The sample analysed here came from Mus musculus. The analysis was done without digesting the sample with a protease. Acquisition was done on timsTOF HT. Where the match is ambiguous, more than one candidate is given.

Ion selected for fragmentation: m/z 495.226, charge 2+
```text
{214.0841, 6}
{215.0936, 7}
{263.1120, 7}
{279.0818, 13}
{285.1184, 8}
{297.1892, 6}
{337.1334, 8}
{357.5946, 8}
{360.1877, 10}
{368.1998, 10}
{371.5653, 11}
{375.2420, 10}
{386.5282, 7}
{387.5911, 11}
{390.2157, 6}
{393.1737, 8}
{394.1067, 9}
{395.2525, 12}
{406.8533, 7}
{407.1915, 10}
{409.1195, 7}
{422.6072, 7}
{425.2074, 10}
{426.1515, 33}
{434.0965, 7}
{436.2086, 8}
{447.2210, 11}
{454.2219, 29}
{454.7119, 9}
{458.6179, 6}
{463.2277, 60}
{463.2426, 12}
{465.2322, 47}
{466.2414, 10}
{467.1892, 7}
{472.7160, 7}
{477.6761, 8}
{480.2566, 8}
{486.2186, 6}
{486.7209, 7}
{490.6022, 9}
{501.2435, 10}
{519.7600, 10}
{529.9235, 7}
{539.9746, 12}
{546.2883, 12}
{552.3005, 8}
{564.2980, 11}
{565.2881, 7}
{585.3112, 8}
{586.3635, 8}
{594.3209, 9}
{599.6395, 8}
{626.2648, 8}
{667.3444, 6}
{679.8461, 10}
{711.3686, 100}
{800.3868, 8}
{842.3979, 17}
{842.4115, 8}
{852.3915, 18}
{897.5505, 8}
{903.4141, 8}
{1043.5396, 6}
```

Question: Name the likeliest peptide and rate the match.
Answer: M(+15.99)MFVKSSGS - 90%; or MM(+15.99)FVKSSGS - 10%

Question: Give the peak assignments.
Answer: 711.37 = y7; 463.23 = prec-CH4SO(2+); 465.23 = y5; 426.15 = b3; 279.08 = b2; 546.29 = y6-H2O; 564.30 = y6; 447.22 = y5-H2O; 360.19 = internal KSSG; 375.24 = internal FVK; 842.41 = y8; 337.13 = y4; 486.72 = prec-NH3(2+); 486.22 = prec-H2O(2+)

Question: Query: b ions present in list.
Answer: b2 and b3.

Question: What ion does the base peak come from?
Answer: m/z: 711.3686 | Ion: y7 | Description: the last 7 residues (FVKSSGS), charge 1+

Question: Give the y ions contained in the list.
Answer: y4, y5, y6, y7 and y8.

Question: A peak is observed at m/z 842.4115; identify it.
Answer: The identity of the m/z 842.4115 peak is y8: the last 8 residues (MFVKSSGS), charge 1+.